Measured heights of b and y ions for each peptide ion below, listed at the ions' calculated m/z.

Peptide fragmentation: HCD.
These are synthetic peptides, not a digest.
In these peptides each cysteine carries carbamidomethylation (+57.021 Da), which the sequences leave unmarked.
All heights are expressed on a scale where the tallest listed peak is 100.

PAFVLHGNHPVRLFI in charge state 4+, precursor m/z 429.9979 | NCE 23
m=132.102 i=6 [y1]
m=169.097 i=6 [b2]
m=316.166 i=6 [b3]
m=325.172 i=11 [b9(3+)]
m=372.742 i=100 [y6(2+)]
m=397.224 i=17 [y10(3+)]
m=415.234 i=11 [b4]
m=487.254 i=28 [b9(2+)]
m=516.965 i=28 [y13(3+)]
m=526.804 i=17 [y9(2+)]
m=529.297 i=6 [b14(3+)]
m=540.644 i=50 [y14(3+)]
m=595.333 i=22 [y10(2+)]
m=651.875 i=11 [y11(2+)]
m=701.409 i=6 [y12(2+)]
m=744.477 i=17 [y6]

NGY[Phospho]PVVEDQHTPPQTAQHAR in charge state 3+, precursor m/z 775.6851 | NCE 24
m=172.072 i=4 [b2]
m=383.215 i=1 [y3]
m=415.101 i=29 [b3]
m=503.265 i=16 [y9(2+)]
m=553.789 i=2 [y10(2+)]
m=611.223 i=2 [b5]
m=660.766 i=4 [b11(2+)]
m=686.347 i=4 [y12(2+)]
m=710.291 i=1 [b6]
m=743.861 i=6 [y13(2+)]
m=808.382 i=14 [y14(2+)]
m=857.916 i=10 [y15(2+)]
m=907.451 i=1 [y16(2+)]
m=955.977 i=100 [y17(2+)]
m=1005.522 i=11 [y9]
m=1077.492 i=5 [y18(2+)]
m=1320.526 i=2 [b11]

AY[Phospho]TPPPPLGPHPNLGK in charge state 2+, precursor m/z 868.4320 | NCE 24
m=315.074 i=3 [b2]
m=416.122 i=14 [b3]
m=528.314 i=6 [y5]
m=563.822 i=5 [y11(2+)]
m=610.227 i=3 [b5]
m=612.348 i=8 [y12(2+)]
m=660.875 i=100 [y13(2+)]
m=711.399 i=16 [y14(2+)]
m=762.426 i=3 [y7]
m=819.447 i=7 [y8]
m=917.417 i=3 [b8]
m=974.438 i=1 [b9]
m=1029.584 i=3 [y10]
m=1126.637 i=9 [y11]
m=1208.550 i=4 [b11]
m=1223.690 i=17 [y12]
m=1320.742 i=9 [y13]

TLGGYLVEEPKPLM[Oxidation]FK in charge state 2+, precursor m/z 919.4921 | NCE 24
m=147.113 i=7 [y1]
m=215.139 i=12 [b2]
m=272.160 i=3 [b3]
m=294.181 i=19 [y2]
m=329.182 i=9 [b4]
m=441.217 i=9 [y3]
m=492.245 i=27 [b5]
m=554.301 i=1 [y4]
m=567.797 i=1 [y9(2+)]
m=605.329 i=27 [b6]
m=617.331 i=7 [y10(2+)]
m=651.353 i=52 [y5]
m=673.873 i=23 [y11(2+)]
m=704.398 i=25 [b7]
m=755.405 i=16 [y12(2+)]
m=772.905 i=2 [b14(2+)]
m=779.448 i=3 [y6]
m=783.915 i=18 [y13(2+)]
m=812.426 i=100 [y14(2+)]
m=833.440 i=15 [b8]
m=846.439 i=5 [b15(2+)]
m=868.968 i=9 [y15(2+)]
m=876.501 i=99 [y7]
m=962.483 i=31 [b9]
m=1005.544 i=34 [y8]
m=1134.586 i=73 [y9]
m=1187.631 i=5 [b11]
m=1233.655 i=54 [y10]
m=1346.739 i=30 [y11]
m=1397.767 i=3 [b13]
m=1509.802 i=3 [y12]
m=1544.803 i=4 [b14]
m=1566.824 i=1 [y13]
m=1623.845 i=8 [y14]
m=1691.871 i=2 [b15]

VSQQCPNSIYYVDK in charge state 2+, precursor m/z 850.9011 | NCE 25
m=147.113 i=7 [y1]
m=187.108 i=5 [b2]
m=262.140 i=17 [y2]
m=361.208 i=11 [y3]
m=443.225 i=19 [b4]
m=524.271 i=21 [y4]
m=603.255 i=16 [b5]
m=687.335 i=19 [y5]
m=693.822 i=7 [y11(2+)]
m=757.851 i=14 [y12(2+)]
m=801.367 i=9 [y13(2+)]
m=1014.467 i=4 [b9]
m=1098.547 i=100 [y9]
m=1177.531 i=5 [b10]
m=1258.577 i=48 [y10]
m=1386.636 i=12 [y11]

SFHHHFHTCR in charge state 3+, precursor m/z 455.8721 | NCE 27
m=175.119 i=10 [y1]
m=235.108 i=6 [b2]
m=287.132 i=22 [y4(2+)]
m=323.646 i=7 [b5(2+)]
m=335.150 i=2 [y2]
m=360.666 i=20 [y5(2+)]
m=372.167 i=24 [b3]
m=397.180 i=6 [b6(2+)]
m=429.195 i=44 [y6(2+)]
m=436.197 i=32 [y3]
m=465.710 i=2 [b7(2+)]
m=497.725 i=100 [y7(2+)]
m=509.226 i=10 [b4]
m=566.254 i=74 [y8(2+)]
m=573.256 i=39 [y4]
m=639.789 i=2 [y9(2+)]
m=646.284 i=12 [b5]
m=720.325 i=27 [y5]
m=793.353 i=5 [b6]
m=857.384 i=24 [y6]

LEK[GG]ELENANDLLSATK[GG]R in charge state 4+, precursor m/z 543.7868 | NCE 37
m=175.119 i=14 [y1]
m=243.134 i=18 [b2]
m=295.174 i=1 [y4(2+)]
m=417.257 i=10 [y2]
m=428.724 i=3 [b6(2+)]
m=485.272 i=12 [b3]
m=518.305 i=34 [y3]
m=521.264 i=3 [b8(2+)]
m=589.342 i=32 [y4]
m=614.314 i=12 [b4]
m=635.799 i=4 [b10(2+)]
m=676.374 i=100 [y5]
m=727.398 i=6 [b5]
m=789.458 i=33 [y6]
m=856.441 i=11 [b6]
m=902.542 i=5 [y7]
m=1017.569 i=4 [y8]
m=1041.521 i=3 [b8]
m=1270.591 i=3 [b10]

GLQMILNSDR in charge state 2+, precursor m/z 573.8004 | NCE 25
m=171.113 i=22 [b2]
m=175.119 i=6 [y1]
m=290.146 i=3 [y2]
m=299.171 i=57 [b3]
m=359.198 i=2 [y6(2+)]
m=377.178 i=13 [y3]
m=430.212 i=26 [b4]
m=488.748 i=22 [y8(2+)]
m=491.221 i=48 [y4]
m=543.296 i=19 [b5]
m=545.290 i=1 [y9(2+)]
m=604.305 i=100 [y5]
m=656.380 i=5 [b6]
m=717.389 i=50 [y6]
m=848.429 i=62 [y7]
m=976.488 i=13 [y8]

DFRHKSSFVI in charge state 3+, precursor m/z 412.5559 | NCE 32
m=132.102 i=100 [y1]
m=231.170 i=4 [y2]
m=263.103 i=2 [b2]
m=278.635 i=2 [b4(2+)]
m=342.682 i=12 [b5(2+)]
m=386.198 i=7 [b6(2+)]
m=419.204 i=21 [b3]
m=429.714 i=11 [b7(2+)]
m=503.249 i=100 [b8(2+)]
m=552.783 i=28 [b9(2+)]
m=556.263 i=23 [b4]
m=684.358 i=9 [b5]
m=771.390 i=4 [b6]
m=858.422 i=4 [b7]
m=1005.490 i=6 [b8]

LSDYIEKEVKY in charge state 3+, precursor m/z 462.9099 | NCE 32
m=182.081 i=79 [y1]
m=201.123 i=24 [b2]
m=310.176 i=88 [y2]
m=316.150 i=8 [b3]
m=333.695 i=5 [y5(2+)]
m=398.216 i=5 [y6(2+)]
m=409.245 i=34 [y3]
m=454.758 i=32 [y7(2+)]
m=479.214 i=24 [b4]
m=536.290 i=55 [y8(2+)]
m=538.287 i=23 [y4]
m=539.277 i=4 [b9(2+)]
m=593.803 i=32 [y9(2+)]
m=637.319 i=78 [y10(2+)]
m=666.382 i=48 [y5]
m=795.425 i=100 [y6]
m=908.509 i=69 [y7]
m=1071.572 i=19 [y8]

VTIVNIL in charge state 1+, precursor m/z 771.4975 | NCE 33
m=201.123 i=74 [b2]
m=245.186 i=30 [y2]
m=314.207 i=100 [b3]
m=413.276 i=67 [b4]
m=527.319 i=74 [b5]
m=640.403 i=59 [b6]